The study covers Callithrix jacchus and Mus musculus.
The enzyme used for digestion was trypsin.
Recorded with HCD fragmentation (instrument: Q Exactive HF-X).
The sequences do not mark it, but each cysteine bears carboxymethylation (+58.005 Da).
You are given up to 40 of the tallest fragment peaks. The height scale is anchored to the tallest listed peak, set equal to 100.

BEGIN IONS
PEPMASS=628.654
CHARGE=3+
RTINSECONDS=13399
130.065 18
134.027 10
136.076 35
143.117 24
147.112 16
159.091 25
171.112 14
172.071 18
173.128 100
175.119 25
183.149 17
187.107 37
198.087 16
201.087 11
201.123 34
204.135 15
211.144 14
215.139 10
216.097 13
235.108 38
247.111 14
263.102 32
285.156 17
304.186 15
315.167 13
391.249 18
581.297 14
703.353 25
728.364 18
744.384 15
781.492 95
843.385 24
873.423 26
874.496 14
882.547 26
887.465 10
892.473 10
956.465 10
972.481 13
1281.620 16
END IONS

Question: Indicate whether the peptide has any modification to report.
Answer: No modification to report.

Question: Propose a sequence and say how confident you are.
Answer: SLCLKPDLLDFTFEGK
Chance of being right: 0.99

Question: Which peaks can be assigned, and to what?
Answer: 147.112 y1, 173.128 a2, 187.107 y2-NH3, 201.123 b2, 204.135 y2, 315.167 y3-H2O, 581.297 y5, 728.364 y6, 843.385 y7, 956.465 y8, 1281.620 y11

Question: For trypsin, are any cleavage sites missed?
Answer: No site was missed.

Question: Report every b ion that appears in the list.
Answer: b2.